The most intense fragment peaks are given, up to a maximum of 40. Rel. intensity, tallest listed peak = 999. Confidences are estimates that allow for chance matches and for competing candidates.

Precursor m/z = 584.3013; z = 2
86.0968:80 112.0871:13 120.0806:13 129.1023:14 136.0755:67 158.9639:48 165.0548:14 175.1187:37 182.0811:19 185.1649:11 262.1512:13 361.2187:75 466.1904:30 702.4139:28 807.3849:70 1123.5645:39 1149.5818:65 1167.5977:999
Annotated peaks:
175.1187,y1
262.1512,y2
361.2187,y3
702.4139,y6
466.1904,b4
807.3849,b7
1167.5977,precursor
86.0968,Imm-L/I
112.0871,Imm-R-NH3
First choice: LTNDILDVSR and a sodium ion in place of a proton (+21.982 Da), position not fixed by the fragments
Estimated probability: 40%
Neutral mass: 1166.588 Da

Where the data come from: Species: Nitrososphaera viennensis EN76. Recorded for this sample: strain: EN76; material: membrane fraction; medium: freshwater medium with ammonium chloride and pyruvate; setting: continuous bioreactor culture; extract: n-dodecyl-beta-D-maltoside solubilised membrane proteins, gel bands. The protease used was trypsin. Acquisition was done on Q Exactive HF. Note that fragments of known charge are reported as if singly charged.